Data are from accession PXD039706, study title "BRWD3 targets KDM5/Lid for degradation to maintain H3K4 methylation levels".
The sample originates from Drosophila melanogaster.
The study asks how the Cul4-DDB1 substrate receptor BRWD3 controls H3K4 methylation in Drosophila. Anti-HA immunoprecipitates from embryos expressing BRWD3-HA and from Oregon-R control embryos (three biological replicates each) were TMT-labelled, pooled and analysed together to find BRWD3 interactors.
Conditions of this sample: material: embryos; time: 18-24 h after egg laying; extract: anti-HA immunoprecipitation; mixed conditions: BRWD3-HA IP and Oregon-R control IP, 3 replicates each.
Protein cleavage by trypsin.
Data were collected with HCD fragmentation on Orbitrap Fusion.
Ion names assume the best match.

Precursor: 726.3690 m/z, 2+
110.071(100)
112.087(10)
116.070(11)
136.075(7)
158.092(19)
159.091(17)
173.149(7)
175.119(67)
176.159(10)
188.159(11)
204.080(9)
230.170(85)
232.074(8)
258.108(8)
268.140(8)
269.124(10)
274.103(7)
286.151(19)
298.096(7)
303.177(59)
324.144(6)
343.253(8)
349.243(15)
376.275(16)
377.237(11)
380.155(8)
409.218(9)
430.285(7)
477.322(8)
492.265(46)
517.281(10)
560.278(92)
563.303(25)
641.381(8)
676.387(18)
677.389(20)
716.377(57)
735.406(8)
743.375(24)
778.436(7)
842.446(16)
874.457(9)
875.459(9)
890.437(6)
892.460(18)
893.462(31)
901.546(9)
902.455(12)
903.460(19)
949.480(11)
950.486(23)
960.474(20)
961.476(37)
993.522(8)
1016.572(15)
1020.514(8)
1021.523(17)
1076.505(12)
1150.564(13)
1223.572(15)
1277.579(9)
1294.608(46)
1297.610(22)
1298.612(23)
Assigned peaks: 175.119 -> y1, 303.177 -> y2, 560.278 -> y5, 960.474 -> y9, 377.237 -> b1, 492.265 -> b2, 563.303 -> b3, 676.387 -> b4, 892.460 -> b6, 949.480 -> b7, 1020.514 -> b8, 158.092 -> y1-NH3, 286.151 -> y2-NH3, 874.457 -> b6-H2O, 349.243 -> a1, 258.108 -> internal GAE, 274.103 -> internal TDG, 112.087 -> R-NH3 immonium, 230.170 -> intact tag, 875.459 -> b6-H2O M+1
Ranking:
1. [TMT6plex]-FDALTDGAEQR, probability 0.99
Mods: a TMT 6/10/11-plex tag on the N-terminus
Theoretical neutral mass: 1450.7255 Da
Precursor error: -1.4 ppm
Matched intensity: 43%
Bond coverage: 9 of 10
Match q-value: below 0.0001
Taxon: Drosophila melanogaster
Neutral mass: 1450.723 Da